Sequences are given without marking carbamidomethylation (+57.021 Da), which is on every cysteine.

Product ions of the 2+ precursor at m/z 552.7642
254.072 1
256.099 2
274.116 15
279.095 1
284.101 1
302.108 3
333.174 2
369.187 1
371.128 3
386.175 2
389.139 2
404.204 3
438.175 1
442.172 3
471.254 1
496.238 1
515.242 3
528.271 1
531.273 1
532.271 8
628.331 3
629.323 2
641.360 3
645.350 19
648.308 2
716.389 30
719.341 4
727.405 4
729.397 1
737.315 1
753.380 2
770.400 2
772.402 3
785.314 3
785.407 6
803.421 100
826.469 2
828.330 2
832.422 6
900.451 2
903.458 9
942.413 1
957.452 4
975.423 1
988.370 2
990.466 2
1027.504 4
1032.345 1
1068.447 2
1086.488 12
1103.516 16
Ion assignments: 274.116 [a2], 284.101 [b2-H2O], 302.108 [b2], 333.174 [y3], 371.128 [b3-H2O], 389.139 [b3], 404.204 [y4], 442.172 [b4-H2O], 515.242 [y5-NH3], 532.271 [y5], 628.331 [y6-NH3], 645.350 [y6], 716.389 [y7], 785.407 [y8-H2O], 803.421 [y8]
First choice: DWSAIQAGEK
ID confidence: 99%
Competing matches: none found
Modifications: none; Mass error: -9.9 ppm; Backbone bonds with an ion: 6 of 9; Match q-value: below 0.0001; From protein: GOLD domain-containing protein (PDIGIT_LOCUS3285, A0A9W4XRM8); Location: 136-145; Protein's organism: Periconia digitata; Measured neutral mass: 1103.514 Da

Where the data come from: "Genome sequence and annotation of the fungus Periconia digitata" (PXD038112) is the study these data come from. The sample was taken from Periconia digitata. Recorded for this sample: strain: Y3 (CNCM I-4278); material: mycelium. Digestion: trypsin. Instrument of acquisition: timsTOF Pro.